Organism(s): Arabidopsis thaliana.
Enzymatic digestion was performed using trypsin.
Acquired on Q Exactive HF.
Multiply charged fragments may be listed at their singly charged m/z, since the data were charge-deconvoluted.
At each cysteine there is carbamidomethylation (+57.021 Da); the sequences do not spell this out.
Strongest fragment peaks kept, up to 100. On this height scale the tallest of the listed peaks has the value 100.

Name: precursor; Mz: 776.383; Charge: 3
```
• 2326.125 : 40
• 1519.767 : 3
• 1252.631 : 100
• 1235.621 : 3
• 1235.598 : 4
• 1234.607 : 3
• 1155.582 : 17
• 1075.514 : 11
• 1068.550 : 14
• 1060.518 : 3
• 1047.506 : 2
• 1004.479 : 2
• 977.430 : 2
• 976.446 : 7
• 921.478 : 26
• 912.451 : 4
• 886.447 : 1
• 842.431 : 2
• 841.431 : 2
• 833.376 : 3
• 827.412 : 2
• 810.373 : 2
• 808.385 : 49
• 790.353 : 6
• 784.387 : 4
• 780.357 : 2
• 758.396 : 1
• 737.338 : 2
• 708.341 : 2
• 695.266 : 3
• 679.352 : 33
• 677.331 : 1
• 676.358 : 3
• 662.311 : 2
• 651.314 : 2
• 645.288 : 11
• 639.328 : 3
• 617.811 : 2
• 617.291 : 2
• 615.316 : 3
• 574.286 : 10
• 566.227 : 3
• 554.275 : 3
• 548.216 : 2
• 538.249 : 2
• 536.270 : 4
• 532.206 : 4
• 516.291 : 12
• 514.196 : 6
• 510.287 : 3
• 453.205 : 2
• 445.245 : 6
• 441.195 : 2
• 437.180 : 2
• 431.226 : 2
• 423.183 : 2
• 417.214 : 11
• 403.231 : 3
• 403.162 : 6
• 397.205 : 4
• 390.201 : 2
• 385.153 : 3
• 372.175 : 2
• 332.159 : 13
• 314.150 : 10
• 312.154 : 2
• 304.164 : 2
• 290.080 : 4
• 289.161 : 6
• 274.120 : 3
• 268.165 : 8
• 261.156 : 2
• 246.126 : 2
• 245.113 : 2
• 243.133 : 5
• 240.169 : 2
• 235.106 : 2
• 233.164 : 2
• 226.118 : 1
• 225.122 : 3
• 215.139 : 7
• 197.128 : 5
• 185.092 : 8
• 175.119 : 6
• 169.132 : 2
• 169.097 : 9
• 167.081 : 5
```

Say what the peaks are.
  175.119 y1
  289.161 y2
  417.214 y3
  516.291 y4
  679.352 y5
  808.385 y6
  921.478 y7
  1068.550 y8
  1155.582 y9
  1252.631 y10
  676.358 y11 2+
  243.133 b2
  372.175 b3
  532.206 b4
  645.288 b5
  976.446 b8
  1075.514 b9
  1519.767 b13
  1234.607 y10-H2O
  1235.598 y10-NH3
  617.811 y10-H2O 2+
  225.122 b2-H2O
  514.196 b4-H2O
  790.353 b6-H2O
  215.139 a2
  617.291 a5
  167.081 internal PS-H2O
  169.097 internal PA
  169.132 internal VP-CO
  185.092 internal PS
  197.128 internal VP
  235.106 internal SF
  246.126 internal CL-CO
  268.165 internal PAV
  274.120 internal CL
  290.080 internal EC
  332.159 internal YPA
  385.153 internal IEC-H2O
  390.201 internal FLE
  403.162 internal IEC
  431.226 internal YPAV
  445.245 internal LYPA
  566.227 internal ECLY
  574.286 internal PSFLE

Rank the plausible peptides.
* EIECLYPAVPSFLEYVQNR	0.99

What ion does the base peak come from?
At m/z 1252.631 the ion is y10, which denotes the last 10 residues (PSFLEYVQNR), charge 1+.

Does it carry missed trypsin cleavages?
No missed sites.